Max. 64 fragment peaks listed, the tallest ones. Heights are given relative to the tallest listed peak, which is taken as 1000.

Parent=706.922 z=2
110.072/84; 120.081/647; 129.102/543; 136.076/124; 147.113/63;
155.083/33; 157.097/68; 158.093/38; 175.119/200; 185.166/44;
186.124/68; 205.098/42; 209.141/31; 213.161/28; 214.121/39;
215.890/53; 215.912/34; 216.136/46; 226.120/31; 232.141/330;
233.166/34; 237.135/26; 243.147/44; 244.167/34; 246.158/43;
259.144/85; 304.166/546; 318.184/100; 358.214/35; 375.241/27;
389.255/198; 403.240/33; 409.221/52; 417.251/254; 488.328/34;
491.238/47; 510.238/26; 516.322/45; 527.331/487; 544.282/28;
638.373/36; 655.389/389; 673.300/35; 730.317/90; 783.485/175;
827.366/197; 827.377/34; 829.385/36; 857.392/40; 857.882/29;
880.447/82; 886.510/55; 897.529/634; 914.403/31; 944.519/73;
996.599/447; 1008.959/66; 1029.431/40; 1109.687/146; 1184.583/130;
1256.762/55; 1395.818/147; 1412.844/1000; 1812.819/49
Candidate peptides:
1. VGFLVNKQPALAR (confident, 99%)
Calculated mass: 1411.8300 Da
Share of listed intensity explained: 73%
Backbone bonds with an ion: 9 of 12
Protein match: Fibronectin type III-like domain-containing protein (LOC100820868, A0A0Q3EAL0)
Location: 76-88
Precursor neutral mass: 1411.829 Da
Residues whose order the peaks leave open: V1-G2, P9-L11
Peak annotations:
110.072/84 none; 120.081/647 immonium F; 129.102/543 a2; 136.076/124 none; 147.113/63 none;
155.083/33 none; 157.097/68 b2; 158.093/38 y1-NH3; 175.119/200 y1; 185.166/44 LV-CO internal;
186.124/68 VN-CO internal; 205.098/42 GF internal; 209.141/31 none; 213.161/28 LV internal; 214.121/39 VN internal;
215.890/53 none; 215.912/34 none; 216.136/46 none; 226.120/31 QP internal; 232.141/330 none;
233.166/34 none; 237.135/26 none; 243.147/44 NK internal; 244.167/34 none; 246.158/43 y2;
259.144/85 none; 304.166/546 b3; 318.184/100 GFL internal; 358.214/35 none; 375.241/27 none;
389.255/198 a4; 403.240/33 none; 409.221/52 none; 417.251/254 b4; 488.328/34 a5;
491.238/47 none; 510.238/26 none; 516.322/45 b5; 527.331/487 y5; 544.282/28 none;
638.373/36 none; 655.389/389 y6; 673.300/35 none; 730.317/90 none; 783.485/175 y7;
827.366/197 none; 827.377/34 none; 829.385/36 none; 857.392/40 none; 857.882/29 none;
880.447/82 none; 886.510/55 b8; 897.529/634 y8; 914.403/31 none; 944.519/73 none;
996.599/447 y9; 1008.959/66 none; 1029.431/40 none; 1109.687/146 y10; 1184.583/130 none;
1256.762/55 y11; 1395.818/147 none; 1412.844/1000 precursor; 1812.819/49 none

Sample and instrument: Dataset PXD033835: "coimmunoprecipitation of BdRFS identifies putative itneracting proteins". The material is from Brachypodium distachyon. Sample details: material: leaf; health: healthy; extract: co-immunoprecipitation eluate, in-gel trypsin digest. The digestion used trypsin. Analysis was carried out on Q Exactive HF. Multiply charged fragments may be listed at their singly charged m/z, since the data were charge-deconvoluted.